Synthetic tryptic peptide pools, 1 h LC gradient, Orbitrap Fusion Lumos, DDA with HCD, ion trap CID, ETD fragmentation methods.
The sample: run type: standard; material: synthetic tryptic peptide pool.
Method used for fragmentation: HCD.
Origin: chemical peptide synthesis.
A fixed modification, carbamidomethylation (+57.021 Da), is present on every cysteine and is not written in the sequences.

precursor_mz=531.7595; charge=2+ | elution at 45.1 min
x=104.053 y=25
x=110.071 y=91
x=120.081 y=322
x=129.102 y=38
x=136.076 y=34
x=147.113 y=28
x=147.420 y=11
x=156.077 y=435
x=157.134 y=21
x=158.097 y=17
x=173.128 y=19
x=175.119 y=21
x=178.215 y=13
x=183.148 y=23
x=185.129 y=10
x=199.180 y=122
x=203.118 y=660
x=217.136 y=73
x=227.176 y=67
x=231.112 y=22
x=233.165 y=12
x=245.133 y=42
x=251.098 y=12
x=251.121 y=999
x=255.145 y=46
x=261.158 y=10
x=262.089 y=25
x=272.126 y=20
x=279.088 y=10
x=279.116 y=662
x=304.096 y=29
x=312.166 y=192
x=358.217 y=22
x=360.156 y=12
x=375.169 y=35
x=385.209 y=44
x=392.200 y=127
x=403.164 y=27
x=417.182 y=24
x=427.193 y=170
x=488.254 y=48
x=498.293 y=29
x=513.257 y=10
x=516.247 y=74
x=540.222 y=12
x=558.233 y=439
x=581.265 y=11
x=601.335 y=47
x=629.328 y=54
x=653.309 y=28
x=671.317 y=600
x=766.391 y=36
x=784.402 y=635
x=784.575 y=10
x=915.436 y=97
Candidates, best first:
1. FMILMDGVH	0.99
Mods: none
Formula: C48H75N11O12S2
Monoisotopic mass: 1061.5038 Da
Precursor mass error: +0.6 ppm
Intensity explained: 80%
Bond coverage: 8 of 8
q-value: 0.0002
Precursor neutral mass: 1061.504 Da
Cleavage: one end was not made by the enzyme
Residues whose order the peaks leave open: none
Peak assignments:
156.077 y1
255.145 y2
312.166 y3
427.193 y4
558.233 y5
671.317 y6
784.402 y7
915.436 y8
279.116 b2
392.200 b3
540.222 y5-H2O
653.309 y6-H2O
766.391 y7-H2O
251.121 a2
199.180 internal IL-CO
217.136 internal MI-CO
227.176 internal IL
245.133 internal MI
272.126 internal DGV
304.096 internal MDG
358.217 internal MIL
360.156 internal LMD
403.164 internal MDGV
417.182 internal LMDG
104.053 imm(M)
110.071 imm(H)
120.081 imm(F)